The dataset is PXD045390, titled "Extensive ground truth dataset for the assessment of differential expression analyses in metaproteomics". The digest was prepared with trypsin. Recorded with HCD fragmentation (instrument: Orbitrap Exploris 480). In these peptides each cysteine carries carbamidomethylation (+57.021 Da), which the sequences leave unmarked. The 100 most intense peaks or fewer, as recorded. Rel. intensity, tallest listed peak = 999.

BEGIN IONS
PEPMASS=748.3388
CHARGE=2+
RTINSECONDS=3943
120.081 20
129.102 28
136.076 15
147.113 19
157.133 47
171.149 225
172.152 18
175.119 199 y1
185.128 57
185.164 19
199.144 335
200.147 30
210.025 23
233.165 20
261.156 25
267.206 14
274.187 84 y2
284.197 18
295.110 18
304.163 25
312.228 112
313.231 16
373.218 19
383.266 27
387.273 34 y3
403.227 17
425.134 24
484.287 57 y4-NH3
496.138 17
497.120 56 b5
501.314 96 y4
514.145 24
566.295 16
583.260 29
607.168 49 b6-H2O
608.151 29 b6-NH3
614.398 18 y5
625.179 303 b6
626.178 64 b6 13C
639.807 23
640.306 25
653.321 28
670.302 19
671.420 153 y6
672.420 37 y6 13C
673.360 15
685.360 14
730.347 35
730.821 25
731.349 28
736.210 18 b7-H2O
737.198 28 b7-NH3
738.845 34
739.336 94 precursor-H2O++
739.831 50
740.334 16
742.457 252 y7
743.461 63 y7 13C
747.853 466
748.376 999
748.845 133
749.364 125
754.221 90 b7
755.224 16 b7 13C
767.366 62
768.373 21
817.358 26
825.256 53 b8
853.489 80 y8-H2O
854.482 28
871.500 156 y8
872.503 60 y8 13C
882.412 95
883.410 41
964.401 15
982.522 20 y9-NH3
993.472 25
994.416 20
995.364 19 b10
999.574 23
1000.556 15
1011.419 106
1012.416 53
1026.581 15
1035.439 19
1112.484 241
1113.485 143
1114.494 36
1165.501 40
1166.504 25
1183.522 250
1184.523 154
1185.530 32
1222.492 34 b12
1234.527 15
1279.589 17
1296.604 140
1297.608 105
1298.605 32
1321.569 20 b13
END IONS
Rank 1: GANDDQEAGINIVR and an aluminium ion in place of three protons (+23.958 Da), position not fixed by the fragments
Reliability: 90%
Precursor neutral mass: 1494.663 Da